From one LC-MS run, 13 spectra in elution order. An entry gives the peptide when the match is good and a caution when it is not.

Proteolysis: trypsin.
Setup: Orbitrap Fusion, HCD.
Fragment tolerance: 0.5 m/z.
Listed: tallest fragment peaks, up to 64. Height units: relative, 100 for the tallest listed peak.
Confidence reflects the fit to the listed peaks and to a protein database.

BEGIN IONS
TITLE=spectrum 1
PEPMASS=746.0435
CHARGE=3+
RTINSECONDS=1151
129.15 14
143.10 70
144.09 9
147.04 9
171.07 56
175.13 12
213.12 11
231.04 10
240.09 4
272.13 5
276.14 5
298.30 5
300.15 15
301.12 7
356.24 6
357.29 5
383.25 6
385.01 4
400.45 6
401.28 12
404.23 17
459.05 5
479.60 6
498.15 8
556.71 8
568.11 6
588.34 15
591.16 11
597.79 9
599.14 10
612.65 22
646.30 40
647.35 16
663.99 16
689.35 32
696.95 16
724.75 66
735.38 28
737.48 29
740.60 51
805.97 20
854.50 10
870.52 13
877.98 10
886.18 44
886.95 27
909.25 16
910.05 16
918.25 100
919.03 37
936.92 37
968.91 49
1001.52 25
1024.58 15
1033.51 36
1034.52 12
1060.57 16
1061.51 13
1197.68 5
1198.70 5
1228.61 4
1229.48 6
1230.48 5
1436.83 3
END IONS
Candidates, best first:
1. GLETPLRPPVHEM[+15.9949]DNETRK as its M+1 isotope, 45%
2. GLETPLRPPVHEM[+15.9949]DN[+0.9840]ETRK, 5%
3. something unlisted, 50%
The 1 Da shift has two readings: isotope or deamidation.
Neutral mass: 2235.109 Da (M+1 peak)
Matched peaks, taking the likeliest candidate:
- y(1)-H2O, 129.15
- a(2), 143.10
- y(1), 147.04
- b(2), 171.07
- a(3), 272.13
- b(3), 300.15
- b(4)-H2O, 383.25
- b(4), 401.28
- y(3), 404.23
- b(5), 498.15
- y(9)^2, 588.34
- b(11)^2, 599.14
- y(15)^3, 612.65
- y(16)^3, 646.30
- y(5), 647.35
- b(12)^2, 663.99
- y(17)^3, 689.35
- b(18)^3, 696.95
- b(13)^2, 737.48
- y(7) or y(15)-H2O^2, 909.25
- y(15)^2, 918.25
- y(16)^2, 968.91
- b(10), 1060.57
- b(10)+i, 1061.51
- b(11), 1197.68

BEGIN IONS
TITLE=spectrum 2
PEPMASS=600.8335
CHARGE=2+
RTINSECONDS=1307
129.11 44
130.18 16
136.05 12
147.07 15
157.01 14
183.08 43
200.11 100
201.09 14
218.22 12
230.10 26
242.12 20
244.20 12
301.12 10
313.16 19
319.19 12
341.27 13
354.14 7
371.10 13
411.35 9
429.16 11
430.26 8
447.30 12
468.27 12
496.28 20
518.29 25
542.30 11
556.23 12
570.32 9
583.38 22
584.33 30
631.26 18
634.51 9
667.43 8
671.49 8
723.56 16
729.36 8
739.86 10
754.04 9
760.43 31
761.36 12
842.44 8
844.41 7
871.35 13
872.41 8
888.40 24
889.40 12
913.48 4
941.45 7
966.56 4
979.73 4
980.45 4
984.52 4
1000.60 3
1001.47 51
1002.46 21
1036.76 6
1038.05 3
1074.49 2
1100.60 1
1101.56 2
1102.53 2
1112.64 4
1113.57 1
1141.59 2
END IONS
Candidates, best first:
1. AQLQEIAQTKA, 99%
Neutral mass: 1199.652 Da
Termini: one end was not made by the enzyme
Matched peaks:
- b(2)-NH3, 183.08
- b(2), 200.11
- y(2), 218.22
- y(3)-H2O, 301.12
- b(3), 313.16
- y(3), 319.19
- y(4)-H2O, 429.16
- y(4), 447.30
- y(5), 518.29
- a(5), 542.30
- b(5), 570.32
- y(6), 631.26
- y(7), 760.43
- y(7)+i, 761.36
- y(8), 888.40
- y(8)+i, 889.40
- b(9)-NH3, 966.56
- y(9)-NH3, 984.52
- y(9), 1001.47
- y(9)+i, 1002.46
- y(10)-NH3, 1112.64
- y(10)-NH3+i, 1113.57

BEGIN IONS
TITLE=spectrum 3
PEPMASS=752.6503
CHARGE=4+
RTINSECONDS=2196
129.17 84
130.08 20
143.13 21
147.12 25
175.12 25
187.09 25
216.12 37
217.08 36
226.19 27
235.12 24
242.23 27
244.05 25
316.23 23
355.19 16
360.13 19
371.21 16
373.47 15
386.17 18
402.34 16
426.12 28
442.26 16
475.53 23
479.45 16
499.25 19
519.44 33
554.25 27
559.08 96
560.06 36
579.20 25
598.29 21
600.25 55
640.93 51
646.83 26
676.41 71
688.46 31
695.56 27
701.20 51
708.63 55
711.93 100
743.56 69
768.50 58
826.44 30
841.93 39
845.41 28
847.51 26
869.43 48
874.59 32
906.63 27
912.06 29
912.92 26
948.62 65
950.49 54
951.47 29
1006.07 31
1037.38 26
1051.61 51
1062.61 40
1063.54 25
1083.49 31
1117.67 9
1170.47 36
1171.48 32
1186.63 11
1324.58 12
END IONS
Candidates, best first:
1. GSQQLQLKPGESAFIAANESPVTVKGHGR as its M+1 isotope, 85%
2. something unlisted, 15%
Neutral mass: 3006.572 Da (M+1 peak)
Matched peaks:
- y(1), 175.12
- y(4), 426.12
- b(8)^2, 442.26
- b(10)^2 or y(10)^2, 519.44
- y(5), 554.25
- y(12)^2, 640.93
- y(20)^3 or y(13)^2, 676.41
- y(14)^2, 711.93
- y(15)^2, 768.50
- y(16)^2, 841.93
- b(18)-H2O^2 or y(18)-H2O^2, 912.06
- y(9), 950.49
- y(9)+i, 951.47
- b(10) or y(10), 1037.38
- y(21)^2, 1062.61
- b(13), 1324.58

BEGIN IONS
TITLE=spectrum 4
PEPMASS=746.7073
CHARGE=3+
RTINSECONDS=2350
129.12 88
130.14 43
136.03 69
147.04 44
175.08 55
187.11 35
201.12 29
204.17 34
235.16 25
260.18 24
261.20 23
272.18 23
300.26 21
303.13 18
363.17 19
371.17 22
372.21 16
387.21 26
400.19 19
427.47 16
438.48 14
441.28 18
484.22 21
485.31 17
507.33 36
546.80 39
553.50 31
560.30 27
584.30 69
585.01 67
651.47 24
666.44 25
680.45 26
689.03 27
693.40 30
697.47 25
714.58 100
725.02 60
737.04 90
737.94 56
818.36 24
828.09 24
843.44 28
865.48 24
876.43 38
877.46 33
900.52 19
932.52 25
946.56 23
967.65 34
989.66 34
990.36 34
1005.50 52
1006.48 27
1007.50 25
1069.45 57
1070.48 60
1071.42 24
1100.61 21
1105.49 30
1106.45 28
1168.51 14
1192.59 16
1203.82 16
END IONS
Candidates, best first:
1. DRPIVIM[+15.9949]LDPGHGGEDSGAVGK as its M+2 isotope, 98%
Neutral mass: 2237.100 Da (M+2 peak)
Matched peaks:
- y(1)-H2O, 129.12
- y(1), 147.04
- y(2), 204.17
- b(2), 272.18
- y(3), 303.13
- y(11)^2, 507.33
- y(13)^2, 584.30
- a(6), 666.44
- b(21)^3, 697.47
- y(10), 876.43
- b(19)^2, 967.65
- b(9), 1069.45
- y(12), 1070.48
- y(12)+i, 1071.42

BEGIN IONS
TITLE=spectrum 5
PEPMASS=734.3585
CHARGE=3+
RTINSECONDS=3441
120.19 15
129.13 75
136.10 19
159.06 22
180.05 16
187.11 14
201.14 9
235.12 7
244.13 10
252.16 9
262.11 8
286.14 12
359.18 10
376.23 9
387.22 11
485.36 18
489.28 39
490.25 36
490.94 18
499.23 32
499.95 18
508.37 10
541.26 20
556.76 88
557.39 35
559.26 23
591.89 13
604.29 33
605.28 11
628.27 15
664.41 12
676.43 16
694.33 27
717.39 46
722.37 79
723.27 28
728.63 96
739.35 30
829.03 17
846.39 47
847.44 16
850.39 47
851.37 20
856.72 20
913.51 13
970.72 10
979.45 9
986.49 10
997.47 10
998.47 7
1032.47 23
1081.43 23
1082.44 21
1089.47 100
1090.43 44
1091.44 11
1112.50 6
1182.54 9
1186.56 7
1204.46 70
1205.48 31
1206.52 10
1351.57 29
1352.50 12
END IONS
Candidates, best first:
1. RSVESYKFN[+0.9840]GWELDINSR, 99%
Neutral mass: 2200.054 Da
Matched peaks:
- Imm-F, 120.19
- a(1), 129.13
- Imm-Y, 136.10
- Imm-W, 159.06
- b(2), 244.13
- y(2), 262.11
- y(3)-NH3 or y(6)^2, 359.18
- y(3), 376.23
- y(4), 489.28
- b(8)^2, 499.23
- b(5)-H2O, 541.26
- b(9)^2, 556.76
- b(5), 559.26
- y(5), 604.29
- y(5)+i, 605.28
- a(6), 694.33
- y(6), 717.39
- b(6), 722.37
- b(6)+i, 723.27
- p-H2O^3, 728.63
- y(7), 846.39
- y(7)+i, 847.44
- b(7), 850.39
- b(7)+i, 851.37
- b(15)^2, 913.51
- b(16)^2 or y(16)-H2O^2, 970.72
- y(16)^2 or b(8)-H2O, 979.45
- b(8), 997.47
- b(8)+i, 998.47
- y(8), 1032.47
- y(9), 1089.47
- y(9)+i, 1090.43
- b(9), 1112.50
- y(10)-H2O, 1186.56
- y(10), 1204.46
- y(10)+i, 1205.48
- y(11), 1351.57
- y(11)+i, 1352.50

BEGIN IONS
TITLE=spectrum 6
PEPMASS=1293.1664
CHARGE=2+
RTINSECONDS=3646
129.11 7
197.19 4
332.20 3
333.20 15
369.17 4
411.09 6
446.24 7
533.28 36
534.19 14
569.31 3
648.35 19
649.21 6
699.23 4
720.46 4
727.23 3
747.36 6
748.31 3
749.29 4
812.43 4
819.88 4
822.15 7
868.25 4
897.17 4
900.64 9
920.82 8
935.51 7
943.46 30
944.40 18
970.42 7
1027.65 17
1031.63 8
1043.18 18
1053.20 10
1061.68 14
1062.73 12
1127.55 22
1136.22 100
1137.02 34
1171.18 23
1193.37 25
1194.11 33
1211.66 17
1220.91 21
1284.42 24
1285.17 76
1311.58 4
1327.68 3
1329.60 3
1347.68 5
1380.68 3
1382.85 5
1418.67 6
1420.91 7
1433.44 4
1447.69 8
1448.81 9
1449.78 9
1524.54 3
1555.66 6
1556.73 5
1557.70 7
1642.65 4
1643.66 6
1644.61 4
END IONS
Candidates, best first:
1. ISNGEGVERVFQ[+0.9840]THSPVVDSISVK, 55%
2. something unlisted, 45%
Neutral mass: 2584.318 Da
Matched peaks:
- y(1)-H2O, 129.11
- y(3), 333.20
- y(4), 446.24
- y(5), 533.28
- y(5)+i, 534.19
- y(6), 648.35
- y(6)+i, 649.21
- y(7), 747.36
- y(7)+i, 748.31
- y(16)^2, 900.64
- y(9), 943.46
- y(9)+i, 944.40
- y(19)^2, 1043.18
- b(20)-H2O^2, 1061.68
- y(21)^2, 1136.22
- y(22)^2, 1193.37
- p-H2O^2, 1284.42
- y(13)-NH3, 1380.68
- b(13), 1418.67
- b(14), 1555.66
- b(14)+i, 1556.73
- b(15), 1642.65
- y(15), 1643.66
- y(15)+i, 1644.61

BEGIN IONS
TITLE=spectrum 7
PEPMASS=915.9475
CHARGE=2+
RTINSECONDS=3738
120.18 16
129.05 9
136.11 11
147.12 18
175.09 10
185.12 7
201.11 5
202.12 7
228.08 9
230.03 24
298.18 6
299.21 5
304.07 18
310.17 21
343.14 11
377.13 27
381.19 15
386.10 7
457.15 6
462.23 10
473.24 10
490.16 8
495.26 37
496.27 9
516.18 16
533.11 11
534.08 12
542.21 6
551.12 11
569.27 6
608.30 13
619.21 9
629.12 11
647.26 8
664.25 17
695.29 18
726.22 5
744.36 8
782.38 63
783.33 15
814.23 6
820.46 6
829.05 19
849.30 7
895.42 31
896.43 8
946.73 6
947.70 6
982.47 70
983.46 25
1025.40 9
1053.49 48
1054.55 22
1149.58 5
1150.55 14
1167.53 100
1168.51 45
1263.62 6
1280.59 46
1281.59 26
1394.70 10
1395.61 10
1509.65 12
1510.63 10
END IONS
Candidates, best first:
1. SSFN[+0.9840]NINASISSINAYK, 75%
2. SSFNN[+0.9840]INASISSINAYK, 25%
Too few site-determining ions to place the modification firmly.
Neutral mass: 1829.880 Da
Matched peaks, taking the likeliest candidate:
- Imm-F, 120.18
- y(1)-H2O, 129.05
- Imm-Y, 136.11
- y(1) or a(2), 147.12
- b(2), 175.09
- b(3)-H2O, 304.07
- y(2), 310.17
- y(3), 381.19
- y(4), 495.26
- y(4)+i, 496.27
- b(5)-H2O, 533.11
- b(5)-NH3, 534.08
- b(5), 551.12
- y(5), 608.30
- b(6)-NH3, 647.26
- b(6), 664.25
- y(6), 695.29
- y(7), 782.38
- y(7)+i, 783.33
- y(15)^2, 829.05
- b(8), 849.30
- y(8), 895.42
- y(8)+i, 896.43
- y(9), 982.47
- y(9)+i, 983.46
- y(10), 1053.49
- y(10)+i, 1054.55
- y(11)-H2O, 1149.58
- y(11)-NH3, 1150.55
- y(11), 1167.53
- y(11)+i, 1168.51
- y(12)-NH3, 1263.62
- y(12), 1280.59
- y(12)+i, 1281.59
- y(13), 1394.70
- y(13)+i, 1395.61
- y(14), 1509.65
- y(14)+i, 1510.63

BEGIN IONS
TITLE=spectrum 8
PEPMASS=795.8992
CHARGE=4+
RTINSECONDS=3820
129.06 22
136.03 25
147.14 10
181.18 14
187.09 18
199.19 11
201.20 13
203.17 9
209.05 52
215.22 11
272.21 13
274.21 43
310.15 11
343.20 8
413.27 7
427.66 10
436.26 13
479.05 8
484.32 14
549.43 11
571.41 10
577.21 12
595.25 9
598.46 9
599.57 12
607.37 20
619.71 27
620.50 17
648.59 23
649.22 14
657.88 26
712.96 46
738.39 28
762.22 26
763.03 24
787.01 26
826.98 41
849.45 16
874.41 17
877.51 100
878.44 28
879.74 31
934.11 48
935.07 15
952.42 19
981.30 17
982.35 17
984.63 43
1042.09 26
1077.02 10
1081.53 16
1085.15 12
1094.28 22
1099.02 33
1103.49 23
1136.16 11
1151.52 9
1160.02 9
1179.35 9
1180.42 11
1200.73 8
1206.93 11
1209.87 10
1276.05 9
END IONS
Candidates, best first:
1. KFAHSNGQLN[+0.9840]DTLTEVADGTLRDLGHDVR, 35%
2. KFAHSN[+0.9840]GQLNDTLTEVADGTLRDLGHDVR, 25%
3. KFAHSNGQLNDTLTEVADGTLRDLGHDVR as its M+1 isotope, 20%
4. KFAHSNGQ[+0.9840]LNDTLTEVADGTLRDLGHDVR, 5%
5. something unlisted, 15%
Neutral mass: 3179.568 Da
Matched peaks, taking the likeliest candidate:
- y(2), 274.21
- b(6)^2, 343.20
- b(4), 484.32
- b(5), 571.41
- b(11)^2, 607.37
- b(18)^3, 648.59
- b(12)^2, 657.88
- y(13)^2, 712.96
- y(15)^2, 826.98
- y(16)^2, 877.51
- y(17)^2, 934.11
- y(18)^2, 984.63
- y(19)^2 or b(20)-H2O^2, 1042.09
- b(10)-NH3, 1081.53

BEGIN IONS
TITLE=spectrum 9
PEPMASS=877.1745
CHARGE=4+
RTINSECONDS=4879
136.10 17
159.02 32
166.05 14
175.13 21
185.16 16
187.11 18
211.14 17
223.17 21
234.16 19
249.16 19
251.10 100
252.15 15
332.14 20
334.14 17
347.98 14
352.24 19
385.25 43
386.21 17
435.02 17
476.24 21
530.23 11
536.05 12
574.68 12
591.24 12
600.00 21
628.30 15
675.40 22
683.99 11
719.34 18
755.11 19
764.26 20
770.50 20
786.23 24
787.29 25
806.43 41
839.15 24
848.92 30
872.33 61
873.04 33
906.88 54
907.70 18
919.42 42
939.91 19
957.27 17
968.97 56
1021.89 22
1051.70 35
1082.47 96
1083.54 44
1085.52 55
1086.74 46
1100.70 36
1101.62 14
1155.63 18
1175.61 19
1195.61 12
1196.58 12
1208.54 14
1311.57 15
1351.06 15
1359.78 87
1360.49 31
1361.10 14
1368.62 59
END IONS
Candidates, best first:
1. LHTTFWPEEYPEIRDAADHIYLSQDLGMR as its M+2 isotope, 99%
Neutral mass: 3504.669 Da (M+2 peak)
Matched peaks:
- Imm-Y, 136.10
- Imm-W, 159.02
- y(1), 175.13
- a(2), 223.17
- b(2), 251.10
- b(3)-H2O, 334.14
- b(3), 352.24
- y(4), 476.24
- y(5), 591.24
- y(6), 719.34
- b(19)^3, 770.50
- b(6), 786.23
- y(7), 806.43
- p-H2O^4, 872.33
- y(23)^3, 906.88
- y(8), 919.42
- y(24)^3, 968.97
- y(26)^3 or y(18)^2, 1051.70
- y(9), 1082.47
- y(9)+i, 1083.54
- y(27)^3, 1085.52
- y(19)^2, 1100.70
- y(10), 1195.61
- y(22)^2, 1311.57
- y(23)^2, 1359.78

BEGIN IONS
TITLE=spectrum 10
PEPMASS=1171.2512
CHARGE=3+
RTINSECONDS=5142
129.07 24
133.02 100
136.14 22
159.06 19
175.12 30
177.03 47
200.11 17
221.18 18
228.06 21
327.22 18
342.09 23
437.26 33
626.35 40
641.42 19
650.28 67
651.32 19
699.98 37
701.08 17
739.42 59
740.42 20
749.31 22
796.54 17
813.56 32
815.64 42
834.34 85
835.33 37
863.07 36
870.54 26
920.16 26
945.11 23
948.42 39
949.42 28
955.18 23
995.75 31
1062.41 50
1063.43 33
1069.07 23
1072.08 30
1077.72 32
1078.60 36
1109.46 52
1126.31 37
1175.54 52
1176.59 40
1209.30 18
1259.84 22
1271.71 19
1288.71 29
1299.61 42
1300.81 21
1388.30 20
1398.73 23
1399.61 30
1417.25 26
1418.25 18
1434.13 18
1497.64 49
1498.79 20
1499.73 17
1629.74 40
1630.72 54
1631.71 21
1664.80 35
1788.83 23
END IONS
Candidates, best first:
1. IGDRIAIMQN[+0.9840]GEVVQVGTPDEIINNPANDYVR, 75%
2. IGDRIAIMQ[+0.9840]NGEVVQVGTPDEILNNPANDYVR, 15%
3. IGDRIAIMQ[+0.9840]NGEVVQVGTPDEIINNPANDYVR, 5%
Neutral mass: 3510.732 Da
Matched peaks, taking the likeliest candidate:
- Imm-Y, 136.14
- y(1), 175.12
- y(3), 437.26
- b(6), 626.35
- b(12)-H2O^2, 641.42
- b(12)^2, 650.28
- b(13)^2, 699.98
- b(7), 739.42
- b(7)+i, 740.42
- b(14)^2, 749.31
- b(15)^2, 813.56
- y(14)^2, 815.64
- y(7), 834.34
- y(7)+i, 835.33
- b(16)^2, 863.07
- b(8), 870.54
- y(8), 948.42
- y(8)+i, 949.42
- y(9), 1062.41
- y(9)+i, 1063.43
- y(10), 1175.54
- y(10)+i, 1176.59
- y(11), 1288.71
- b(12), 1299.61
- b(12)+i, 1300.81
- b(26)^2, 1388.30
- b(13), 1398.73
- y(12)-H2O, 1399.61
- b(14), 1497.64
- b(14)+i, 1498.79
- y(14), 1629.74

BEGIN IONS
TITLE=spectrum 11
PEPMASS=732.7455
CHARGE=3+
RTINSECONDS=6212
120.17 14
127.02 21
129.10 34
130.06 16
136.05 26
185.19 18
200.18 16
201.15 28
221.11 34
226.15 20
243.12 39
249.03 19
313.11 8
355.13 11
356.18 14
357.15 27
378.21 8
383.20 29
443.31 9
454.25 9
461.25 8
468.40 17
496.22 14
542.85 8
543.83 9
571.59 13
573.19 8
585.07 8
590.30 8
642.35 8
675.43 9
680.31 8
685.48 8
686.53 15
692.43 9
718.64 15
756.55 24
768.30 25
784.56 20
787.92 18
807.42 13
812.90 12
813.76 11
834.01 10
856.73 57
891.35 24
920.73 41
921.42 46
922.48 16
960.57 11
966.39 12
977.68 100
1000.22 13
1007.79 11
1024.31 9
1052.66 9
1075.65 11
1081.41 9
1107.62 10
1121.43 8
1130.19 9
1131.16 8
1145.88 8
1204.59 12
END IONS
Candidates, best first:
1. AK[+43.0058]LESLVEDLVNRSIEPLK, 85%
2. [+43.0058]-AKLESLVEDLVNRSIEPLK, 5%
Too few site-determining ions to place the modification firmly.
Neutral mass: 2195.215 Da
Matched peaks, taking the likeliest candidate:
- y(1)-H2O, 129.10
- b(2)-NH3, 226.15
- b(2), 243.12
- b(3), 356.18
- y(3), 357.15
- b(10)^2 or y(15)^3, 571.59
- y(10)^2, 585.07
- y(11)^2, 642.35
- b(6), 685.48
- y(6), 686.53
- b(7), 784.56
- y(14)^2, 812.90
- y(15)^2, 856.73
- b(16)^2, 920.73
- y(16)^2, 921.42
- y(17)^2, 977.68

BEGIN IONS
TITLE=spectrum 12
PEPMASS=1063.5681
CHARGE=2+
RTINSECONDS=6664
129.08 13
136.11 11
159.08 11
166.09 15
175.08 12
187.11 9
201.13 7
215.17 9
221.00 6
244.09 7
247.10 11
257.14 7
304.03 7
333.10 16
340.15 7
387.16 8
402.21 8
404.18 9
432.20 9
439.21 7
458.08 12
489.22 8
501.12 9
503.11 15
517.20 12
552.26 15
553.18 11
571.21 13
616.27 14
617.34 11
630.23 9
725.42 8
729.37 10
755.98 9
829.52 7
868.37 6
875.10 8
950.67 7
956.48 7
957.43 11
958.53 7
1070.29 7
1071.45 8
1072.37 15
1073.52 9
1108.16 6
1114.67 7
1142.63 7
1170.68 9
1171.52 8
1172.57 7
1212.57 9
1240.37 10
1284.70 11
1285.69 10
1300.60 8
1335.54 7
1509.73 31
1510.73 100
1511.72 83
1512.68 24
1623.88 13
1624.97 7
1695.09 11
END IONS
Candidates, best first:
1. VM[+15.9949]GQALPELVDQ[+0.9840]VVEVVQR, 70%
2. something unlisted, 30%
Neutral mass: 2125.122 Da
Matched peaks:
- y(1), 175.08
- b(2), 247.10
- b(3), 304.03
- y(3), 402.21
- a(4), 404.18
- b(4), 432.20
- b(5), 503.11
- b(6), 616.27
- y(5), 630.23
- y(6), 729.37
- y(13)^2, 755.98
- y(8), 957.43
- y(8)+i, 958.53
- y(11), 1284.70
- y(11)+i, 1285.69
- y(13), 1510.73
- y(13)+i, 1511.72
- y(14), 1623.88
- y(14)+i, 1624.97
- y(15), 1695.09

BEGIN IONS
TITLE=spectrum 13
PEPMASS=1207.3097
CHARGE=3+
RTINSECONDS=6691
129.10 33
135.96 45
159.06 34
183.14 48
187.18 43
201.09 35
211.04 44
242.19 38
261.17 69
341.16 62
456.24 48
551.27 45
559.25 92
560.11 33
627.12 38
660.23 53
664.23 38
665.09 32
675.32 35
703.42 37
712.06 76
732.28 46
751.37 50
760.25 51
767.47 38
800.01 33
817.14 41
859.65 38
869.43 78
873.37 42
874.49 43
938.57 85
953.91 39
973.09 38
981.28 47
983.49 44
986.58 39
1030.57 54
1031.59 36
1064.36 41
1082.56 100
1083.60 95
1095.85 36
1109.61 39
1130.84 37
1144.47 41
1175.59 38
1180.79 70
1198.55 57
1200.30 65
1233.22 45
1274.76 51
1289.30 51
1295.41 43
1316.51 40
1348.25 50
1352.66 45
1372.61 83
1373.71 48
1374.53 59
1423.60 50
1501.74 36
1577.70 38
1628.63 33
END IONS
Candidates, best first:
1. ITLQN[+0.9840]GKLNVPENPIIPYIEGDGIGVDVTPAMLK, 70%
2. ITLQNGKLN[+0.9840]VPENPIIPYIEGDGIGVDVTPAMLK, 15%
3. something unlisted, 15%
Too few site-determining ions to place the modification firmly.
Neutral mass: 3618.907 Da
Matched peaks, taking the likeliest candidate:
- Imm-Y, 135.96
- b(4), 456.24
- y(5), 559.25
- y(5)+i, 560.11
- y(6), 660.23
- b(13)^2, 712.06
- b(15)^2, 817.14
- b(8), 869.43
- y(8), 874.49
- b(9), 983.49
- y(10), 1030.57
- y(10)+i, 1031.59
- b(10), 1082.56
- y(14), 1372.61
- y(15), 1501.74